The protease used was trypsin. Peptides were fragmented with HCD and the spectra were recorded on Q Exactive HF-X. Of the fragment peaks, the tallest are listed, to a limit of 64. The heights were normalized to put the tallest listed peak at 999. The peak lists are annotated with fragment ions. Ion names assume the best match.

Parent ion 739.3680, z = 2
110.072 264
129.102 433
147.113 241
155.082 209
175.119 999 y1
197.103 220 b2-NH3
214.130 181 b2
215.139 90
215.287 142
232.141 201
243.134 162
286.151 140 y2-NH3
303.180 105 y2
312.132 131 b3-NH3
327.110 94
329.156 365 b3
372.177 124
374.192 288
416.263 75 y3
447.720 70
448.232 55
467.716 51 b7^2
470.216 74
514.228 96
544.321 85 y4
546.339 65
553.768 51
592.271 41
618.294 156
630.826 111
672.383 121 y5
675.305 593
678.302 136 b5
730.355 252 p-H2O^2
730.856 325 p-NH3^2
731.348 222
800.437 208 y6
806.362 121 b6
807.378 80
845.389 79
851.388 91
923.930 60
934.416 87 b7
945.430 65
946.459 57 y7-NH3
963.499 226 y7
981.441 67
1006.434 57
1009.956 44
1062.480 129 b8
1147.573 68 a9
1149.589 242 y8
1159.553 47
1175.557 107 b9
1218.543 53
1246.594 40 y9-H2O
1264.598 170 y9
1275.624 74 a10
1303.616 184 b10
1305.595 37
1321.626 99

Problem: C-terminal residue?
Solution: Residue: arginine (R).

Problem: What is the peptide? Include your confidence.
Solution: GRDWYQQQLQR (confidence 0.99)

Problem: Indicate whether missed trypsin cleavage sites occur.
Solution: No cut occurred after R2, so the count is 1.

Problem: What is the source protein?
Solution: Suppressor APC domain-containing protein 2 (Sapcd2, Q9D818), residues 251 to 261.